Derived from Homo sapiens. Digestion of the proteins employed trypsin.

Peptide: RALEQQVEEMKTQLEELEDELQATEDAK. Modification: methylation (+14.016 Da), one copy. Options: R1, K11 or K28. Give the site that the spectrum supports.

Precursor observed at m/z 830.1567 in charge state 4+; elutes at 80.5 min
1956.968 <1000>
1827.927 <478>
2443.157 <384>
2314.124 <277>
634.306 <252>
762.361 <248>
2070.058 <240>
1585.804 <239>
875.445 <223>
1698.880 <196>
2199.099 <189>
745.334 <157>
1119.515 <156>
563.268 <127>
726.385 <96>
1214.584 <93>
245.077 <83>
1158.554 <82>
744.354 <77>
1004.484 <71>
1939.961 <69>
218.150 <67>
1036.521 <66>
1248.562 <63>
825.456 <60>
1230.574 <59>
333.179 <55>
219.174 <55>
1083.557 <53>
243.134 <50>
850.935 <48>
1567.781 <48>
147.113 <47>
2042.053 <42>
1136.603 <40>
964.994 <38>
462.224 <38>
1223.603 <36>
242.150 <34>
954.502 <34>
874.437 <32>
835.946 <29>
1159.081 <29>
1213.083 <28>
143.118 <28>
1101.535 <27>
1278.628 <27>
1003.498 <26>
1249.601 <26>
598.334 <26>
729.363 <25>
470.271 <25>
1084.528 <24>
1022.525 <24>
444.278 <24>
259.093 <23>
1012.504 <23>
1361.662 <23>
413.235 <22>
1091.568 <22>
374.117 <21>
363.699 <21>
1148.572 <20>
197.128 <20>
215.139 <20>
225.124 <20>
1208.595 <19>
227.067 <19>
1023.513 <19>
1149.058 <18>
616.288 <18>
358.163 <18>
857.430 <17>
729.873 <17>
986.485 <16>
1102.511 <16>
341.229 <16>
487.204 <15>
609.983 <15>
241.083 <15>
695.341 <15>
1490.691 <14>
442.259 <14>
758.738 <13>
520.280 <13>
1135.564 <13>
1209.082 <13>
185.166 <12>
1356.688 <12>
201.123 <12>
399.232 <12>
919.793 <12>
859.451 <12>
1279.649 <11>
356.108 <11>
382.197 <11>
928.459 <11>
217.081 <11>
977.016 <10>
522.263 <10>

The site is K11: RALEQQVEEMK[Methyl]TQLEELEDELQATEDAK. Take b6 at 726.385, b7 at 825.456 and b10 at 1214.584: this evidence fits K11 and not R1. Take b15 at 1827.927, b16 at 1956.968 and b20 at 2443.157: this evidence fits K11 and not K28.

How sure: probable
Annotation: 147.113 = y1, 218.150 = y2, 333.179 = y3, 462.224 = y4, 563.268 = y5, 634.306 = y6, 762.361 = y7, 875.445 = y8, 1004.484 = y9, 1119.515 = y10, 1248.562 = y11, 1361.662 = y12, 1490.691 = y13, 341.229 = b3, 470.271 = b4, 598.334 = b5, 726.385 = b6, 363.699 = b6++, 825.456 = b7, 413.235 = b7++, 954.502 = b8, 1083.557 = b9, 1214.584 = b10, 1356.688 = b11, 1585.804 = b13, 1698.880 = b14, 1827.927 = b15, 609.983 = b15+++, 1956.968 = b16, 2070.058 = b17, 2199.099 = b18, 2314.124 = b19, 2443.157 = b20, 1278.628 = b21++, 201.123 = y2-NH3, 616.288 = y6-H2O, 744.354 = y7-H2O, 745.334 = y7-NH3, 857.430 = y8-H2O, 986.485 = y9-H2O, 1567.781 = b13-H2O, 1939.961 = b16-NH3, 1148.572 = b19-H2O++, 1149.058 = b19-NH3++, 1213.083 = b20-H2O++, 2042.053 = a17, 215.139 = int(LE-CO), 217.081 = int(ED-CO), 225.124 = int(LE-H2O), 227.067 = int(ED-H2O), 241.083 = int(EE-H2O), 242.150 = int(QL), 243.134 = int(LE), 245.077 = int(ED), 259.093 = int(EE), 356.108 = int(EDE-H2O), 358.163 = int(VEE), 374.117 = int(EDE), 487.204 = int(ELED)